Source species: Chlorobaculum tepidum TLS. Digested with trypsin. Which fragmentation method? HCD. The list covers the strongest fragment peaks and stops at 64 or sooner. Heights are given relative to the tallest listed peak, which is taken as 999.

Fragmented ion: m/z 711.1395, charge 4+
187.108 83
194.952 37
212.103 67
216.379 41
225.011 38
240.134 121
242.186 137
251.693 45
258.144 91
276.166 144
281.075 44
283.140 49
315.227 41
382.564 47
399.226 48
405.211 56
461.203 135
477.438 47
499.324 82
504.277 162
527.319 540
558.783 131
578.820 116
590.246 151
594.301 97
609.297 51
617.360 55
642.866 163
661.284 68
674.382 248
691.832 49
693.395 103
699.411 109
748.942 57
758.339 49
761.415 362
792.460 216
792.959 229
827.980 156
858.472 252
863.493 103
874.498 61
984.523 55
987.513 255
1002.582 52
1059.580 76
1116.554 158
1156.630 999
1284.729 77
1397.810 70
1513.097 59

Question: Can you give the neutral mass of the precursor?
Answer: The calculation (m/z − 1.00728) × 4 returns 2840.529 Da.

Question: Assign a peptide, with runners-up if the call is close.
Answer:
1. KGELVPSFEEAASVLKPGQISGIVETR, confident, 99%

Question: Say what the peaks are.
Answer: 187.108 SV internal, 240.134 ASV-H2O internal, 242.186 LK internal, 258.144 ASV internal, 276.166 y2, 283.140 PGQ internal, 399.226 GELV internal, 405.211 y3, 461.203 PSFE internal, 499.324 a5, 504.277 y4, 527.319 b5, 558.783 b10 2+, 578.820 y11 2+, 590.246 PSFEE internal, 594.301 b11 2+, 617.360 y5, 642.866 y12 2+, 661.284 PSFEEA internal, 674.382 y6, 693.395 b7-H2O, 699.411 y13 2+, 748.942 y14 2+, 761.415 y7, 792.460 y15 2+, 792.959 y15 2+ 13C, 827.980 y16 2+, 858.472 b8, 863.493 y17 2+, 874.498 y8, 984.523 b19 2+, 987.513 b9, 1059.580 y10, 1116.554 b10, 1156.630 y11, 1284.729 y12, 1397.810 y13

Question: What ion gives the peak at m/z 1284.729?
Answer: Peak at m/z 1284.729, assigned y12: the last 12 residues (KPGQISGIVETR), charge 1+.

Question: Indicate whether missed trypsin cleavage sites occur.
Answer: 1 in total, after K1.

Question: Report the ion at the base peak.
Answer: That's y11 at m/z 1156.630, in other words the last 11 residues (PGQISGIVETR), charge 1+.

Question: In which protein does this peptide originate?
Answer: Peptidyl-prolyl cis-trans isomerase SurA (surA, Q8KAA2), residues 238 to 264.